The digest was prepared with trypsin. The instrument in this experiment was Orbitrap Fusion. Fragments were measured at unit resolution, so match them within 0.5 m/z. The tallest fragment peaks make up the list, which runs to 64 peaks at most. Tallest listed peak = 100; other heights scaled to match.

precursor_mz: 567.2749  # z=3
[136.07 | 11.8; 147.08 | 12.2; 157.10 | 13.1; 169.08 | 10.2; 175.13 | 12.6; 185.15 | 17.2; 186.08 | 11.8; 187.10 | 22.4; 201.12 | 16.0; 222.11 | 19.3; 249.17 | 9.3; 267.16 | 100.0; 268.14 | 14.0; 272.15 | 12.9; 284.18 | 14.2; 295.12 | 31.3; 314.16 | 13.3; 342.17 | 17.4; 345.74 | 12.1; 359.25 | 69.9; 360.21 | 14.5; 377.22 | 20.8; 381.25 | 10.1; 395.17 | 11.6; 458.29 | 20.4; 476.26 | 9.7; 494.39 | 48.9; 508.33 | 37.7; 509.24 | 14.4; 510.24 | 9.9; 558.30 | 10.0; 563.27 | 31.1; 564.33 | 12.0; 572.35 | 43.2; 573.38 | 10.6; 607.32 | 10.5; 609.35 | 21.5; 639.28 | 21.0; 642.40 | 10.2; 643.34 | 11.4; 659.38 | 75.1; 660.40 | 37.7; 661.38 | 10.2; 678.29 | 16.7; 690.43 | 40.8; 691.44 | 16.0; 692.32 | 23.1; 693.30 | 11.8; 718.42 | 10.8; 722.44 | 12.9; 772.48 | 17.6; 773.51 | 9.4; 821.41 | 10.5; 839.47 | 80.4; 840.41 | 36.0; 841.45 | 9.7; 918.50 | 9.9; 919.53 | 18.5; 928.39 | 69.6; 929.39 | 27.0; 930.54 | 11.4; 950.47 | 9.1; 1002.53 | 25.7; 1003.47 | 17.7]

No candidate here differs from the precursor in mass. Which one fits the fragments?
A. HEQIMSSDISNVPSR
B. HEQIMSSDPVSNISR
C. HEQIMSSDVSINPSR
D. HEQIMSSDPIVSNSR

A = HEQIMSSDISNVPSR.

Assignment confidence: 99%
Peaks accounted for: 175.13 is y1, 359.25 is y3, 458.29 is y4, 572.35 is y5, 659.38 is y6, 772.48 is y7, 267.16 is b2, 395.17 is b3, 508.33 is b4, 639.28 is b5, 928.39 is b8, 157.10 is y1-H2O, 342.17 is y3-NH3, 642.40 is y6-NH3, 249.17 is b2-H2O, 377.22 is b3-H2O, 360.21 is y3 iso1, 509.24 is b4 iso1, 573.38 is y5 iso1, 660.40 is y6 iso1, 773.51 is y7 iso1, 929.39 is b8 iso1